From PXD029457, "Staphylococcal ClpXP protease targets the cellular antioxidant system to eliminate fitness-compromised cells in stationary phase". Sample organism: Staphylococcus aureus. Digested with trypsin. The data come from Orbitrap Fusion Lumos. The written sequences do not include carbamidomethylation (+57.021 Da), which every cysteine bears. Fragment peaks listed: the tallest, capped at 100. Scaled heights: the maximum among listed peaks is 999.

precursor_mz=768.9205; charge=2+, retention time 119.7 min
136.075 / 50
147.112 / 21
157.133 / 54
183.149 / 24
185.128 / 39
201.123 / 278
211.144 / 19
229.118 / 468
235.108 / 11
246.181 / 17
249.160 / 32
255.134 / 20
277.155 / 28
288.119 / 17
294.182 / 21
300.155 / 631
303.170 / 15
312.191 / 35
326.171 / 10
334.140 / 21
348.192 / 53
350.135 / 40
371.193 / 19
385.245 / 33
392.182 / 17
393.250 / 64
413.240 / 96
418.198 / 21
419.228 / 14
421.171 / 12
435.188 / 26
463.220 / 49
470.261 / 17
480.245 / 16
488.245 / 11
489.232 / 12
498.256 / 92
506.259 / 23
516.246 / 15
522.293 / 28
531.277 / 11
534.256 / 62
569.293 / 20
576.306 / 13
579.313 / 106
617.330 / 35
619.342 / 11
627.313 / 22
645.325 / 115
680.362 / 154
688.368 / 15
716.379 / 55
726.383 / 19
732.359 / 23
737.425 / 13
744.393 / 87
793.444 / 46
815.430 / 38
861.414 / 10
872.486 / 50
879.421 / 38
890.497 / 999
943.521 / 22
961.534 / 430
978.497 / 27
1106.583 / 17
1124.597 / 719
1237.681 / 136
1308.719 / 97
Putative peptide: DIAIYAPLTGEFVK - firm
Elemental formula: C73H113N15O21
Calculated monoisotopic mass: 1535.8235 Da
Share of listed intensity explained: 89%
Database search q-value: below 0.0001
Ions assigned:
  890.497 y8
  1124.597 y10
  300.155 b3
  229.118 b2
  961.534 y9
  201.123 a2
  680.362 y6
  1237.681 y11
  645.325 int PLTGEF
  579.313 y5
  1308.719 y12
  413.240 b4
  498.256 int PLTGE
  744.393 b7
  393.250 y3
  157.133 int IA-CO
  348.192 int AIY
  872.486 y8-H2O
  136.075 immonium Y
  793.444 y7
  185.128 int IA
  312.191 int PLT
  385.245 a4
  249.160 int IY-CO
  522.293 y4
  277.155 int IY
  435.188 int TGEF
  183.149 int PL-CO
  943.521 y9-H2O
  334.140 int GEF
  294.182 int PLT-H2O
  147.112 y1
  211.144 int PL
  726.383 b7-H2O
  1106.583 y10-H2O
  288.119 int TGE
  246.181 y2
  419.228 int AIYA
  576.306 b5
  619.342 y11++
  235.108 int YA